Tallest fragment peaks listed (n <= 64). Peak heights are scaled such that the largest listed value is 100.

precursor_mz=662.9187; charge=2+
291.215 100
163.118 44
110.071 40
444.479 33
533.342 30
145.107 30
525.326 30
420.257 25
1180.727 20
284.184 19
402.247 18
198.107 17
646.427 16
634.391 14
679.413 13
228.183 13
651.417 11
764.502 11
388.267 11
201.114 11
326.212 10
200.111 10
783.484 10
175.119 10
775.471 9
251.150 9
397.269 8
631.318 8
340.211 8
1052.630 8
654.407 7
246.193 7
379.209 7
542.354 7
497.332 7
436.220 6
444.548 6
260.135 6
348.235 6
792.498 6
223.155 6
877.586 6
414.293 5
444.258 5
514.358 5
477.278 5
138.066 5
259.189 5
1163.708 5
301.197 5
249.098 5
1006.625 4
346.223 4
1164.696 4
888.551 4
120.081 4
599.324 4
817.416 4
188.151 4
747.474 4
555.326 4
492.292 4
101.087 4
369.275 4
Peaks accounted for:
291.22	y1+ +K[iTRAQ4plex]
420.26	y2+ +E
533.34	y3+ +L
646.43	y4+ +L
783.48	y5+ +H
414.29	b2+ +[iTRAQ4plex]-RL
542.35	b3+ +Q
679.41	b4+ +H
340.21	b4++
792.50	b5+ +L
402.25	y2-H2O+
1006.63	y7-H2O+
397.27	b2-NH3+
525.33	b3-NH3+
775.47	b5-NH3+
888.55	b6-NH3+
514.36	a3+
651.42	a4+
764.50	a5+
654.41	prec-NH3++
223.16	internal HL-CO
251.15	internal HL
379.21	internal LQH
492.29	internal LQHL
110.07	immonium H
Suggested sequence: [iTRAQ4plex]-RLQHLLEK[iTRAQ4plex]
Match probability: 0.99
Modifications: an iTRAQ 4-plex tag on the N-terminus and an iTRAQ 4-plex tag on K8
Error: -0.1 ppm
Share of listed intensity explained: 51%
Bond coverage: 6 of 7
Taxon: Homo sapiens
Measured neutral mass: 1323.823 Da
Residues the ladder does not order: R1-L2

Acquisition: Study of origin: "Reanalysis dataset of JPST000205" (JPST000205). This one is from Homo sapiens. Experimental condition: strain: HCT116; material: cells; health: colorectal cancer; itraq mix: metastatic clone (116, 117) vs non-metastatic parent clone (114, 115). Protease: trypsin. Acquisition instrument: LTQ Orbitrap Velos.